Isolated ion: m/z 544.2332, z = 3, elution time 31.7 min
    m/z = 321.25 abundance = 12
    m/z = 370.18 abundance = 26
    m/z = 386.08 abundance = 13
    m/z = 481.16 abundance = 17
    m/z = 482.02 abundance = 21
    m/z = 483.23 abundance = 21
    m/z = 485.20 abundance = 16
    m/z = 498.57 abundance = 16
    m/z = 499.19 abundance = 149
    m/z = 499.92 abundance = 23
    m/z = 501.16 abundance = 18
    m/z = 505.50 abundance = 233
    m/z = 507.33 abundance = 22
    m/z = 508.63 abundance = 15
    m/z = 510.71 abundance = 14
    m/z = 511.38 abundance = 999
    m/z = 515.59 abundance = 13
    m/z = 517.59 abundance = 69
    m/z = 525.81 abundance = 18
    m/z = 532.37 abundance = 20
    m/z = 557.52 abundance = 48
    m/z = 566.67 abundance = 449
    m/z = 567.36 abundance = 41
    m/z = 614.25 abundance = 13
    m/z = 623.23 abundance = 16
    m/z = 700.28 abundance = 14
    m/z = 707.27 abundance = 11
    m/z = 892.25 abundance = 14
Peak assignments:
483.23  y9++
566.67  y10++
499.19  b5
517.59  y10-H3PO4++
557.52  y10-H2O++
511.38  parent-H3PO4+++
First choice: VTNAIS[Phospho]PESS[Phospho]PGVGR
Chance of being right: 80%
Could also be: VTNAIS[Phospho]PES[Phospho]SPGVGR 10%
Positional isomers that this scan does not fully resolve.
Protein match: Pericentriolar material 1 protein (Pcm1, Q9R0L6)
Measured neutral mass: 1629.678 Da

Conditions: In terms of species, the sample is from Mus musculus. Recorded for this sample: run type: fraction series; material: testis; extract: phosphopeptides, SCX-IMAC enrichment; fraction: 2. Digestion enzyme: trypsin. Mass spectrometer: LTQ Orbitrap. Fragmentation method: CID. Low-resolution MS/MS; allow 0.5 m/z on fragment masses.